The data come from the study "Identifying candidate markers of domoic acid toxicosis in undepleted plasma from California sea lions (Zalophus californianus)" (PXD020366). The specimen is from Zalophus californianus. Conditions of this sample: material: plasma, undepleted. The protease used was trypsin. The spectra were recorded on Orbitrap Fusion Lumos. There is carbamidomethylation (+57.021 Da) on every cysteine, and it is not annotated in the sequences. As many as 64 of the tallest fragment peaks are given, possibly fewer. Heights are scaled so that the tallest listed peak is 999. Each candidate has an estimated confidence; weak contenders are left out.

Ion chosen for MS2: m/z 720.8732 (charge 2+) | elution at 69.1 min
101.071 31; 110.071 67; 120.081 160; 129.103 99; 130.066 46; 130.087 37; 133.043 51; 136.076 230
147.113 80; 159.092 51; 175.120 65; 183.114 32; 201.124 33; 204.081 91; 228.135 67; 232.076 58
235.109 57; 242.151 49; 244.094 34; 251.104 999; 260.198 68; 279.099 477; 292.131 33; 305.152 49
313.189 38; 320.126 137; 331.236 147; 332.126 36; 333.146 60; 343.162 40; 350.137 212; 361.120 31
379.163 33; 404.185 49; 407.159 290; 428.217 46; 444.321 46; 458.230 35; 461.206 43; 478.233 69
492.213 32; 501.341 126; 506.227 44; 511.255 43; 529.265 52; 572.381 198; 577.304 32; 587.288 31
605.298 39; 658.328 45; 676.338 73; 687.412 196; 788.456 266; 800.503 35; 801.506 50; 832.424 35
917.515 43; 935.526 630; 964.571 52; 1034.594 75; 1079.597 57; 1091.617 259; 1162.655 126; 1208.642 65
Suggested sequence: DYAGVFTDAGLALK - 99%
Mods: none; Formula: C66H101N15O21; Calculated mass: 1439.7296 Da; Share of listed intensity explained: 76%; Cleavages seen: 12 of 13; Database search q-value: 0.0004; Source protein: Complement C3 (C3, A0A6J2C6Z1); Location: 631-644; Organism: Zalophus californianus; Order not fixed by the main ion series: D1-Y2
Peaks accounted for: 251.104 is a2, 935.526 is y9, 279.099 is b2, 407.159 is b4, 788.456 is y8, 1091.617 is y11, 136.076 is Y immonium, 350.137 is b3, 572.381 is y6, 687.412 is y7, 120.081 is F immonium, 331.236 is y3, 501.341 is y5, 1162.655 is y12, 129.103 is y1-H2O, 147.113 is y1, 1034.594 is y10, 478.233 is a5, 260.198 is y2, 228.135 is int AGV, 235.109 is int YA, 242.151 is int AGL, 444.321 is y4, 506.227 is b5, 917.515 is y9-H2O, 313.189 is int AGLA, 130.087 is y1-NH3, 332.126 is b3-H2O, 244.094 is int DAG, 379.163 is a4, 292.131 is int YAG